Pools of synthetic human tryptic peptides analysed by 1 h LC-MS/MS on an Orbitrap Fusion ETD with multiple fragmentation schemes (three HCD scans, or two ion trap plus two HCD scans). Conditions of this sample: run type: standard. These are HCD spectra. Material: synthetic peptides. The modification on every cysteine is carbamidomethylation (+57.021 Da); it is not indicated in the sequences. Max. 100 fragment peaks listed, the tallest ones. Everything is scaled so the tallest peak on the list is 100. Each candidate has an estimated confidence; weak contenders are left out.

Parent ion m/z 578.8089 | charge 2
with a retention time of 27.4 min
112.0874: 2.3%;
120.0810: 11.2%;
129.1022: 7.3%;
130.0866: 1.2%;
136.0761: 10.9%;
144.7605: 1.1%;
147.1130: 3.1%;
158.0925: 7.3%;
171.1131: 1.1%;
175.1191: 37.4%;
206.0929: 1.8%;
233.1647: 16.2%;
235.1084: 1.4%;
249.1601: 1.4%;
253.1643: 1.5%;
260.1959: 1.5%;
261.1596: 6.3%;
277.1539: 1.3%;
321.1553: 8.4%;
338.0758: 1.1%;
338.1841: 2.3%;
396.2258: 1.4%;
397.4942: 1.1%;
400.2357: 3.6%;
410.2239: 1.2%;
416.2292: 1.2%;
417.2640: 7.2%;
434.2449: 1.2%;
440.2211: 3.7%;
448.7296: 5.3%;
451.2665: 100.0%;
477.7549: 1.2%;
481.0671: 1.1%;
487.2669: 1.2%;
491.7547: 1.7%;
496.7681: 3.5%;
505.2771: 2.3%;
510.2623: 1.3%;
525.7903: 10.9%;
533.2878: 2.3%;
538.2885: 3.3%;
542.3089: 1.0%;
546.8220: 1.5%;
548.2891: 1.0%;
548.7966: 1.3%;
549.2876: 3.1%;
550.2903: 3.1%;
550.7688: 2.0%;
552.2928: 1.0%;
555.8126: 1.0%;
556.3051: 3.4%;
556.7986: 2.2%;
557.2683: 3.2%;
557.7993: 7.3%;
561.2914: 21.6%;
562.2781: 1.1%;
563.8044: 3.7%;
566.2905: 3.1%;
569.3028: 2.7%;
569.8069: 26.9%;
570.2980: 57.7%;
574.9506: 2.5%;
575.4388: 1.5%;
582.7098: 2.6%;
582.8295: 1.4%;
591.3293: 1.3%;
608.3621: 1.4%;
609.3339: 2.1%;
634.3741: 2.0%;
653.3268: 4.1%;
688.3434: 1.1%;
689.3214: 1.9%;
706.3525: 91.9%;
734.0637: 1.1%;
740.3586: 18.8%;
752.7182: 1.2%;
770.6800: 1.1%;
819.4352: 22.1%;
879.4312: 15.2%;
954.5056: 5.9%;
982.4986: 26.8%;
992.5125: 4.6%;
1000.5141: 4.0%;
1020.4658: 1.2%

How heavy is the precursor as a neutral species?
With 1.00728 as the proton mass, (m/z − 1.00728) × 2 = 1155.603 Da.

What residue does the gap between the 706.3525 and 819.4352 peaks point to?
A gap of 113.0827 fits leucine or isoleucine (L/I), residue mass 113.0841.

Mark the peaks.
112.0874	immonium R-NH3
120.0810	immonium F
136.0761	immonium Y
158.0925	y1-NH3
175.1191	y1
233.1647	a2
249.1601	int LY-CO
261.1596	b2
277.1539	int LY
321.1553	y2-NH3
338.1841	y2
400.2357	b3-NH3
410.2239	b7++
417.2640	b3
434.2449	y3-NH3
440.2211	y7-NH3++
448.7296	y7++
451.2665	y3
487.2669	b4-NH3
491.7547	b8++
496.7681	y8-NH3++
505.2771	y8++
548.2891	y4-H2O
566.2905	y4
569.8069	p-H2O++
570.2980	p-NH3++
591.3293	b5
653.3268	y5
688.3434	b6-H2O
689.3214	b6-NH3
706.3525	b6
740.3586	y6
819.4352	b7
879.4312	y7-NH3
954.5056	a8
982.4986	b8
992.5125	y8-NH3

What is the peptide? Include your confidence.
- FLRSSDLYR (confidence 0.99)

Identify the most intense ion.
m/z 451.2665 is identified as y3, representing the last 3 residues (LYR), charge 1+.

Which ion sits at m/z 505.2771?
The peak at m/z 505.2771 comes from y8++, that is, the last 8 residues (LRSSDLYR), charge 2+.